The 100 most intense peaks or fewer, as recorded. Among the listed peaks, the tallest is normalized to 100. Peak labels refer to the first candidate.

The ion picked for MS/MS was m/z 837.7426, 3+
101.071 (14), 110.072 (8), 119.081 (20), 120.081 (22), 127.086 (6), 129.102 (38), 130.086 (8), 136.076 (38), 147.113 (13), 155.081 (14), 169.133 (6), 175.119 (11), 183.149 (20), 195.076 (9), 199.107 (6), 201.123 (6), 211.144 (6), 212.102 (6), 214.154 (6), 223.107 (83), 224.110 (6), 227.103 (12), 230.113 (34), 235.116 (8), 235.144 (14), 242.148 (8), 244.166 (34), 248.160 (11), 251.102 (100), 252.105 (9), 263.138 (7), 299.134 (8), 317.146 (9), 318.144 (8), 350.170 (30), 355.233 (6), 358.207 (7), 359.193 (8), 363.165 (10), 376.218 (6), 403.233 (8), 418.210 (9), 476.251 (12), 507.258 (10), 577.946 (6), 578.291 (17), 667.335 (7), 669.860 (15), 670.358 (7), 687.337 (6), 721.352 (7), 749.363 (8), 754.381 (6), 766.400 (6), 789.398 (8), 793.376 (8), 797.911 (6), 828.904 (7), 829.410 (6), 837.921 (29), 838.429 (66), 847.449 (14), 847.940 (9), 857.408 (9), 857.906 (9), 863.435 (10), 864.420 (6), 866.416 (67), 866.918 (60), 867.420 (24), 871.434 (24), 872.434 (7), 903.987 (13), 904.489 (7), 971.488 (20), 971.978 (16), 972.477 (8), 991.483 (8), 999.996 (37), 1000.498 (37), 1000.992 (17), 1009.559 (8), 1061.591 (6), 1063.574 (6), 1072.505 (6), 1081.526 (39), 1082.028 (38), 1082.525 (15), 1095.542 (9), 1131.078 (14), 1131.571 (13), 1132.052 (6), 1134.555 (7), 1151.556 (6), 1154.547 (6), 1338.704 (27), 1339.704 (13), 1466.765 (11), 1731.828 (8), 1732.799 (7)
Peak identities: y1 at 147.113; y2 at 248.160; y3 at 376.218; y4 at 507.258; y5 at 578.291; y7 at 863.435; y9 at 1134.555; y12 2+ at 749.363; y14 at 1731.828; y14 2+ at 866.416; y16 2+ at 971.488; y17 2+ at 999.996; y18 2+ at 1081.526; y18 3+ at 721.352; y19 3+ at 754.381; b2 at 251.102; b3 at 350.170; y1-H2O at 129.102; y1-NH3 at 130.086; y3-H2O at 358.207; y3-NH3 at 359.193; y14-H2O 2+ at 857.408; y17-NH3 2+ at 991.483; a2 at 223.107; int. GP-CO at 127.086; int. GP at 155.081; int. PI-CO at 183.149; int. PI at 211.144; int. QT-H2O at 212.102; int. QT at 230.113; int. YV-CO at 235.144; int. YV at 263.138; int. YGP at 318.144; imm. Q at 101.071; imm. H at 110.072; imm. F at 120.081; imm. Y at 136.076; a2 M+1 at 224.110; b2 M+1 at 252.105; y14-H2O 2+ M+1 at 857.906; y14 2+ M+1 at 866.918; y14 2+ M+2 at 867.420; y17 2+ M+1 at 1000.498; y17 2+ M+2 at 1000.992; y18 2+ M+1 at 1082.028; y18 2+ M+2 at 1082.525
Top candidate: SYVYGPIPHTFDRDWVAMQTK
Estimated confidence: near certain, 99%
PTMs: none
Monoisotopic mass: 2510.2053 Da
Mass error: +0.3 ppm
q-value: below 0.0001
Source protein: Cytochrome c oxidase subunit 4 isoform 1, mitochondrial (Cox4i1, P19783)
Organism: Mus musculus
Measured neutral mass: 2510.206 Da

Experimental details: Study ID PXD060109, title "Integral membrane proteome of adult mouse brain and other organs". Source organism: Mus musculus. Enzyme: trypsin.